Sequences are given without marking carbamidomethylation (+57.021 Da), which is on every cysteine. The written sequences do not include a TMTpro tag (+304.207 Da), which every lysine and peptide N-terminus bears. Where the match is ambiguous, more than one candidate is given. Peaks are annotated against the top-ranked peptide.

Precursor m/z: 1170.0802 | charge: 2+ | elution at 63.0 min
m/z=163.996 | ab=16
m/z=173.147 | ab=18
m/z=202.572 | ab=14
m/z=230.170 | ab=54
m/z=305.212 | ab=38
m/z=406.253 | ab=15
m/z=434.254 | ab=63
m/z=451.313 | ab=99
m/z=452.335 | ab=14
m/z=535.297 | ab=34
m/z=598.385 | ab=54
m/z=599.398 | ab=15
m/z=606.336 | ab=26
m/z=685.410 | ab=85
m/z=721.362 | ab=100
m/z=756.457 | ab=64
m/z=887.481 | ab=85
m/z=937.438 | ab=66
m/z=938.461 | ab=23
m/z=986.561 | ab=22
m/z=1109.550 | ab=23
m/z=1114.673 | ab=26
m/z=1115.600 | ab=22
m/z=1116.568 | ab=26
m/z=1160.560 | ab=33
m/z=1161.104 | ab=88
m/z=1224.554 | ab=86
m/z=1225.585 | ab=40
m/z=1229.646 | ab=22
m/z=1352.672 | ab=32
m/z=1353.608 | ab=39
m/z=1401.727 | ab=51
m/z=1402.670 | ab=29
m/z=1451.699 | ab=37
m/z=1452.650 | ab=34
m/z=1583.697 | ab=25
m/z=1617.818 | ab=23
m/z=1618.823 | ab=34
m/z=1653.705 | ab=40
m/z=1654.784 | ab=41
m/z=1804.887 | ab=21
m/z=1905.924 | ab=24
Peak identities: [(451.313, "y1 +K"), (598.385, "y2 +F"), (685.410, "y3 +S"), (756.457, "y4 +A"), (887.481, "y5 +M"), (986.561, "y6 +V"), (1229.646, "y8 +DQ"), (1401.727, "y10 +TA"), (1617.818, "y12 +TD"), (434.254, "b1 +E"), (535.297, "b2 +T"), (606.336, "b3 +A"), (721.362, "b4 +D"), (937.438, "b6 +TD"), (1109.550, "b8 +TA"), (1224.554, "b9 +D"), (1451.699, "b11 +QV"), (406.253, "a1"), (1160.560, "precursor-H2O++"), (305.212, "tag ion"), (1618.823, "y12 M+1")]
Match: ETADTDTADQVMASFK picked at isotope +1 (confidence 0.85)
Explained intensity: 62%; Measured neutral mass: 2338.146 Da (M+1 peak); Residues whose order the peaks leave open: T5-D6, T7-A8

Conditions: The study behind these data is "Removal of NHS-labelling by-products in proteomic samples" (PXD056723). The study covers Homo sapiens and Bos taurus. Sample conditions: strain: Expi293; material: cell line tryptic peptides; treatment: Tris quench. The proteins were cleaved with trypsin. Fragment spectra were generated by HCD and measured on Orbitrap Ascend.